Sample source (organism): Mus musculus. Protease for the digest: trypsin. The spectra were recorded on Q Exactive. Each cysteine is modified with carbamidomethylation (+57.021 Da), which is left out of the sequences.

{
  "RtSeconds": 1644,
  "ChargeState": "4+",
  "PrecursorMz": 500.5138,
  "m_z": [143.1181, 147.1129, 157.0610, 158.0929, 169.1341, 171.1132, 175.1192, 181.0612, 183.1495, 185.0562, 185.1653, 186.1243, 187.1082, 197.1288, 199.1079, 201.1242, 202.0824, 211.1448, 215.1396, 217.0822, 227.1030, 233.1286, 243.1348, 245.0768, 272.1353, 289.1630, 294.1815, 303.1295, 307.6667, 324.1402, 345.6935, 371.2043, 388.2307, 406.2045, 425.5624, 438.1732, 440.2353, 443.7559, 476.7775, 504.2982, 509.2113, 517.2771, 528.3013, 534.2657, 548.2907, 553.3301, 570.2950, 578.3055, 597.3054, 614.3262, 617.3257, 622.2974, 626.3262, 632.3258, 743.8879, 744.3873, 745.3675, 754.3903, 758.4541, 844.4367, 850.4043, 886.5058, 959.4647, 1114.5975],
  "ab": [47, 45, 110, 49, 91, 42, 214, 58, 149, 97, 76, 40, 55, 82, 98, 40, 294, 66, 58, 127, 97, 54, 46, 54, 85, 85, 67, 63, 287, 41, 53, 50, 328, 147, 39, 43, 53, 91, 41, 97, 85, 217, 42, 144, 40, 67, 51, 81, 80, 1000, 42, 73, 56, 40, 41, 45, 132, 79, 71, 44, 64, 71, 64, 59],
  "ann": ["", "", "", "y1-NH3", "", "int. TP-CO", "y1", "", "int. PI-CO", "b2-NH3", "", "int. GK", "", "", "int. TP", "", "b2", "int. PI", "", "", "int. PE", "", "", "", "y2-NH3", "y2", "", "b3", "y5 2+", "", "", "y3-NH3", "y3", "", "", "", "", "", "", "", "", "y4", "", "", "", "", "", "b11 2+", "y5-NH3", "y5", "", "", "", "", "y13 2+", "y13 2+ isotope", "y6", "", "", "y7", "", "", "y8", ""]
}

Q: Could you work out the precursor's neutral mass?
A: It comes to 1998.026 Da, via (m/z − 1.00728) × 4.

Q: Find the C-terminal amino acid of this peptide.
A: Arginine, written R.

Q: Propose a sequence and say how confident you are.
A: SNTPIKVDGKDVMPEVNR
Confidence in the match: almost certain
Other contenders: none close

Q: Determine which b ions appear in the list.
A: b2, b3 and b11.

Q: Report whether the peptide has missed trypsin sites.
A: 2 skipped, after K6 and K10.